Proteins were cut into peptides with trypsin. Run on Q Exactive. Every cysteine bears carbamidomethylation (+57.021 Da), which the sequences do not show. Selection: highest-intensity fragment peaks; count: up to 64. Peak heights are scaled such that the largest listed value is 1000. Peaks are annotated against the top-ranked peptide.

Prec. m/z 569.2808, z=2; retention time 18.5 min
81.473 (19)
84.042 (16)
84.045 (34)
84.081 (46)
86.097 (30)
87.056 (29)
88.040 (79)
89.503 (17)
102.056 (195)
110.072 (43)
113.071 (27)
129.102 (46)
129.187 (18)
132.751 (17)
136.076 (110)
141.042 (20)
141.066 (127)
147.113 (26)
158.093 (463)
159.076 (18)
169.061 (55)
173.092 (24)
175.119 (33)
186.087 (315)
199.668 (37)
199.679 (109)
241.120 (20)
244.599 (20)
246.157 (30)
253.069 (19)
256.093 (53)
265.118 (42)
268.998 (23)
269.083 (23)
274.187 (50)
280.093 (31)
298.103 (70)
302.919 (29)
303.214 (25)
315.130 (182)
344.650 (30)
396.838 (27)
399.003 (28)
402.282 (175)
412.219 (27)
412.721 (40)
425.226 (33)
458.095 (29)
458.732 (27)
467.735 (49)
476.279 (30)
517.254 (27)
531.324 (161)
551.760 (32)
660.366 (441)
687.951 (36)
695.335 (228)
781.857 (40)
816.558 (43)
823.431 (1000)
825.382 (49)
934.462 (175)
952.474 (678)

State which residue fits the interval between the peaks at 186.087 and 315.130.
It works out to 129.043, which fits glutamate (E) (residue mass 129.043).

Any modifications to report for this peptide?
None to report.

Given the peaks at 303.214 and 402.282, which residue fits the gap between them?
The gap comes to 99.068. The residue that fits is valine (V), residue mass 99.068.

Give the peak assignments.
84.045 (imm. E-H2O) | 84.081 (imm. K-NH3) | 87.056 (a1) | 102.056 (imm. E) | 129.102 (y1-H2O) | 136.076 (imm. Y) | 147.113 (y1) | 158.093 (a2) | 169.061 (b2-NH3) | 186.087 (b2) | 298.103 (b3-NH3) | 303.214 (y2) | 315.130 (b3) | 402.282 (y3) | 412.219 (y6^2+) | 467.735 (y7-H2O^2+) | 531.324 (y4) | 660.366 (y5) | 823.431 (y6) | 934.462 (y7-H2O) | 952.474 (y7)

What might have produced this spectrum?
NAEYEEVRK (prob. 99%)